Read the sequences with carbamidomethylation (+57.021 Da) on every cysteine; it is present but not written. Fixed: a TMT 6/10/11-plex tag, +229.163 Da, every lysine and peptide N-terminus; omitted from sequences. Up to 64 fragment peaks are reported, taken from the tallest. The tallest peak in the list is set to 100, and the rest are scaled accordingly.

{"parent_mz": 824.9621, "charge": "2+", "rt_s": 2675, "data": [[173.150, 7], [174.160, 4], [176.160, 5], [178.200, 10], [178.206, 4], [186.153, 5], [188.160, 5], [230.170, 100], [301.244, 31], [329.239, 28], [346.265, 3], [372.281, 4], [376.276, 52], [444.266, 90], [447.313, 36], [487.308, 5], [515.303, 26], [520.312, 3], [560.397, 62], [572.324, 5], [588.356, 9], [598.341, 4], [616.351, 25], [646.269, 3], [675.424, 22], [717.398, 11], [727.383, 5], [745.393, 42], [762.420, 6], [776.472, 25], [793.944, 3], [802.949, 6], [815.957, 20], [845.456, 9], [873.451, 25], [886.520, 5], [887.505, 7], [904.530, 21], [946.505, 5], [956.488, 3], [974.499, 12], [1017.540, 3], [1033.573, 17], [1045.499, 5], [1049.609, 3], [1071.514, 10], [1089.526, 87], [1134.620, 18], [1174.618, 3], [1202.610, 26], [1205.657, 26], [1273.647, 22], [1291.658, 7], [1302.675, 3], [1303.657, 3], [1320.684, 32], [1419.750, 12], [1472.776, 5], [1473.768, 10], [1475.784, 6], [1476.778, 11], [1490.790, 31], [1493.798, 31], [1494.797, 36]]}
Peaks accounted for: 230.170: tag ion, 301.244: a1, 329.239: b1, 376.276: y1, 444.266: b2, 447.313: y2, 487.308: a3, 515.303: b3, 560.397: y3, 588.356: a4, 598.341: b4-H2O, 616.351: b4, 675.424: y4, 717.398: a5, 727.383: b5-H2O, 745.393: b5, 776.472: y5, 815.957: parent-H2O 2+, 845.456: a6, 873.451: b6, 886.520: y6-H2O, 887.505: y6-NH3, 904.530: y6, 946.505: a7, 956.488: b7-H2O, 974.499: b7, 1033.573: y7, 1071.514: b8-H2O, 1089.526: b8, 1134.620: y8, 1174.618: a9, 1202.610: b9, 1205.657: y9, 1273.647: b10, 1302.675: y10-H2O, 1303.657: y10-NH3, 1320.684: y10
Proposed peptide: VDATEQTDLAK
Confidence in the match: high
Mods: only the fixed ones
Theoretical neutral mass: 1647.9085 Da
Precursor mass error: +0.7 ppm
Explained intensity: 80%
Backbone bonds with an ion: 10 of 10
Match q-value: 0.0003
Source protein: Protein disulfide-isomerase A4 (Pdia4, P08003)
Location: 228-238
Taxon: Mus musculus
Precursor neutral mass: 1647.910 Da

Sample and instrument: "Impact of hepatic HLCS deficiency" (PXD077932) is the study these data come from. Sample from Mus musculus. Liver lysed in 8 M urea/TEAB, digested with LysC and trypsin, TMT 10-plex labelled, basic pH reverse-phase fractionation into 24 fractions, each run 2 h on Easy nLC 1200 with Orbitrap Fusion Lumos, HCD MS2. Conditions of this sample: run type: fraction series; material: liver; genotype: Hlcs floxed; time: 24 h fasted; tmt mix: eGFP-injected control and iCre-injected Hlcs liver knockout; fraction: 18. Protein digestion was performed with trypsin. The peptide ions were fragmented by HCD; the mass spectrometer was Orbitrap Fusion Lumos.